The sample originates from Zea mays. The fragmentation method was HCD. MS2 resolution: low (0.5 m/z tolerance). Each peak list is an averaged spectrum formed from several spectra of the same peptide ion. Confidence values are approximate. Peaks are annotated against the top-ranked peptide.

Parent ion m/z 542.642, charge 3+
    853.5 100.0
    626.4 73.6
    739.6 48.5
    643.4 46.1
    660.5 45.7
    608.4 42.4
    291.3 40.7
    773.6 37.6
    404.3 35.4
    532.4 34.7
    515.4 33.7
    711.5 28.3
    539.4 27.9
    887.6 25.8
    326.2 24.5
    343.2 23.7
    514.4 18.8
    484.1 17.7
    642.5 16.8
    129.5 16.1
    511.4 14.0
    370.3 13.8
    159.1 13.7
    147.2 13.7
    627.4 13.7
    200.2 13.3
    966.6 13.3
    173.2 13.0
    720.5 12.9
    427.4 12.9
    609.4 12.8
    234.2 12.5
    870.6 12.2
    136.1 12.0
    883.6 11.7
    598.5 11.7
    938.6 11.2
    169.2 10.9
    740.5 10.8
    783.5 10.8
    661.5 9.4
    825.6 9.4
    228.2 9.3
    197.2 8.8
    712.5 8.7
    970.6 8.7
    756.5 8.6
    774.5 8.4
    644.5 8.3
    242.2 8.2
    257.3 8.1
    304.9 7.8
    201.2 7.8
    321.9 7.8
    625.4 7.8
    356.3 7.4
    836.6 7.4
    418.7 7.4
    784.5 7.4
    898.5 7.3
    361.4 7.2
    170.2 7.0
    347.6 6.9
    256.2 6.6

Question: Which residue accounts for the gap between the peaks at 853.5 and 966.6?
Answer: It works out to 113.1, which fits leucine or isoleucine (L/I) (residue mass 113.1).

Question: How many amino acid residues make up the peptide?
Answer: Residues: 14.

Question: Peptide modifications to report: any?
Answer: None to report.

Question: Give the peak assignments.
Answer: 147.2 -> y1, 159.1 -> imm(W), 234.2 -> y2, 291.3 -> y3, 326.2 -> b2-NH3, 343.2 -> b2, 370.3 -> b6++, 404.3 -> y4, 427.4 -> b7++, 484.1 -> b8++, 511.4 -> a4, 514.4 -> y5-H2O, 515.4 -> y5-NH3, 532.4 -> y5, 539.4 -> b4, 608.4 -> b5-H2O, 626.4 -> b5, 627.4 -> b5 iso1, 642.5 -> y12++ or y6-H2O, 643.4 -> y6-NH3, 644.5 -> y6-NH3 iso1, 660.5 -> y6, 661.5 -> y6 iso1, 711.5 -> a6 or y13-H2O++, 720.5 -> y13++, 739.6 -> b6, 756.5 -> y7-NH3, 773.6 -> y7, 774.5 -> y7 iso1, 836.6 -> b7-NH3, 853.5 -> b7, 870.6 -> y8-NH3, 887.6 -> y8, 966.6 -> b8

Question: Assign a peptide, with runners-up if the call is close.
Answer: WRPVSLNLQQIGSK
Reliability: 99%